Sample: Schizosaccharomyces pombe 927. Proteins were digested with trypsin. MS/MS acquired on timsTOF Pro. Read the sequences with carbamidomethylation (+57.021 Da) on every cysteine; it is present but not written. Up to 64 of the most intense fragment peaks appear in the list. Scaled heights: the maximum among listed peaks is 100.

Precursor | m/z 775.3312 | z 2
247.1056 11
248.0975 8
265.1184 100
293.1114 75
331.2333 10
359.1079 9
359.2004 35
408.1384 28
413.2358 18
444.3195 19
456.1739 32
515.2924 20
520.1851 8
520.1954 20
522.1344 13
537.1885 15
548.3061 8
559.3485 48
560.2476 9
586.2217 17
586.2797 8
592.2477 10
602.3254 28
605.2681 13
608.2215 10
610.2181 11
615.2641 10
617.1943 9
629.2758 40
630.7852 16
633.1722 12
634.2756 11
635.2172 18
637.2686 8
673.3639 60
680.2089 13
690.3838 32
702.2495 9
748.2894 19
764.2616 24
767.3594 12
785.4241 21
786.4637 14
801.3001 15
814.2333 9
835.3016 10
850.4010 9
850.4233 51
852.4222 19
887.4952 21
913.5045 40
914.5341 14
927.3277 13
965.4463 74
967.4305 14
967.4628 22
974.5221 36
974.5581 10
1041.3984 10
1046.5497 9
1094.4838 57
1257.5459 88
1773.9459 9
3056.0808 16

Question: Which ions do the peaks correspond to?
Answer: {"331.2333": "y3", "444.3195": "y4", "559.3485": "y5", "690.3838": "y6", "850.4233": "y7", "965.4463": "y8", "1094.4838": "y9", "1257.5459": "y10", "629.2758": "y10++", "293.1114": "b2", "456.1739": "b3", "673.3639": "y6-NH3", "265.1184": "a2", "408.1384": "int YED", "413.2358": "int DLIA", "520.1851": "int CMDL", "522.1344": "int DCMD"}

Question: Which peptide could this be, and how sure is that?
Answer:
1. YEYEDCMDLIAK 99%

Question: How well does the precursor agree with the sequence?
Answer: Compared with the calculated m/z (775.3311), the error amounts to +0.1 ppm.

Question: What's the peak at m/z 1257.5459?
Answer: m/z 1257.5459 is due to y10, that is, the last 10 residues (YEDCMDLIAK), charge 1+.

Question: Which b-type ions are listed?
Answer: b2 and b3.